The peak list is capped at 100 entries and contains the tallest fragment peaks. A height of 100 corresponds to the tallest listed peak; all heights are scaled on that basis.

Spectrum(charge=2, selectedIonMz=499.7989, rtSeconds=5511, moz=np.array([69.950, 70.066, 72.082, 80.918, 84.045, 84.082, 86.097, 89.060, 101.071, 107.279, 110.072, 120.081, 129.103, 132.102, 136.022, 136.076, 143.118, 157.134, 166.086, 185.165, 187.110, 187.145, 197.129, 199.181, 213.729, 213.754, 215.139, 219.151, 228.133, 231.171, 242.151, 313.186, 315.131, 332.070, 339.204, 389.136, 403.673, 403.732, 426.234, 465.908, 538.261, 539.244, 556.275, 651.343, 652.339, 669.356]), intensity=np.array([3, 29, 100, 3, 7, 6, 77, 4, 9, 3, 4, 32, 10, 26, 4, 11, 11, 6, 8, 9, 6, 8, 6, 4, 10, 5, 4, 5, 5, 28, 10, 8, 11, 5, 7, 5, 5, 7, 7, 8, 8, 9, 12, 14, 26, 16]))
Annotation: 72.082 -> imm. V, 84.045 -> imm. E-H2O, 86.097 -> imm. L/I, 101.071 -> a1, 132.102 -> y1, 228.133 -> internal-NL, 231.171 -> y2, 242.151 -> b2, 313.186 -> b3, 315.131 -> internal-AEN, 538.261 -> b5-H2O, 539.244 -> b5-NH3, 556.275 -> b5, 651.343 -> b6-H2O, 652.339 -> b6-NH3, 669.356 -> b6
Peptide call: QLAENLVVI [99%]
Modified residues: none; Precursor mass error: +2.5 ppm; Matched intensity: 61%; From protein: Actin-related protein 10 (ACTR10, Q9NZ32); Taxon: Homo sapiens; Residues the ladder does not order: Q1-L2, E4-N5

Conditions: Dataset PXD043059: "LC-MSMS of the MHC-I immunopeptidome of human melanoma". The origin of the sample is Homo sapiens. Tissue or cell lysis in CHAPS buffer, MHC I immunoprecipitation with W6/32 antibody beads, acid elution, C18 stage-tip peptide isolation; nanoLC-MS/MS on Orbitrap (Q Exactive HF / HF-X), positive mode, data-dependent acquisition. Sample details: extract: MHC class I immunoprecipitated peptides. Digestion enzyme: none used.